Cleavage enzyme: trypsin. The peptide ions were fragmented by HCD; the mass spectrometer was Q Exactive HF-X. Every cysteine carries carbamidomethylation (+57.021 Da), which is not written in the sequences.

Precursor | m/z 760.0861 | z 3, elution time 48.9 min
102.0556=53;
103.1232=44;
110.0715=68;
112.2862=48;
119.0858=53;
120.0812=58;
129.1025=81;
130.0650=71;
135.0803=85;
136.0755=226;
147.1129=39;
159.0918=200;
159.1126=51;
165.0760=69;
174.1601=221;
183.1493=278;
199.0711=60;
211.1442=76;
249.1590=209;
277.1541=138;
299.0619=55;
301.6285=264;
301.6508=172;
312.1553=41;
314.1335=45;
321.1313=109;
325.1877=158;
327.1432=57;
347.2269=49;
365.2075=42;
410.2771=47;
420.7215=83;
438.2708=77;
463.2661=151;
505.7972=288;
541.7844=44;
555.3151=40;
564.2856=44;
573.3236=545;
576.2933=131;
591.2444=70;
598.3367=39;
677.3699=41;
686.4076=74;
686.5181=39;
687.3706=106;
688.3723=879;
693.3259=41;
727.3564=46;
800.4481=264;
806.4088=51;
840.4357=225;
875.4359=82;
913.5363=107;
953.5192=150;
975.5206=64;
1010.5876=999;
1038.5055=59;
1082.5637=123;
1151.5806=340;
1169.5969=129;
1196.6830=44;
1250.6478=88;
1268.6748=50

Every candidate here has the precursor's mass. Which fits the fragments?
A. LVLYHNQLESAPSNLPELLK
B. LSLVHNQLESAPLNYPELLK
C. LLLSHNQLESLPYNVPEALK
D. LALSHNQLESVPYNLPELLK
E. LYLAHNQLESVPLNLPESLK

Option E. Matched b and y ions: 6 for A, 3 for B, 1 for C, 2 for D and 17 for E.

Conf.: 99%
Ion assignments:
- 1010.5876: y9+
- 573.3236: y5+
- 1151.5806: b10-H2O+
- 505.7972: y9++
- 183.1493: PL-CO internal
- 800.4481: y7+
- 136.0755: imm Y
- 840.4357: b7+
- 249.1590: a2+
- 325.1877: PLN internal
- 953.5192: b8+
- 277.1541: b2+
- 576.2933: b10-H2O++
- 1169.5969: b10+
- 1082.5637: b9+
- 913.5363: y8+
- 1250.6478: b11-H2O+
- 420.7215: b7++
- 129.1025: y1-H2O+
- 438.2708: PLNL internal
- 211.1442: PL internal
- 686.4076: y6+
- 110.0715: imm H
- 102.0556: imm E
- 347.2269: y3+
- 314.1335: PES internal
- 541.7844: b9++
- 1196.6830: y11+
- 555.3151: y5-H2O+
- 147.1129: y1+
- 598.3367: b5+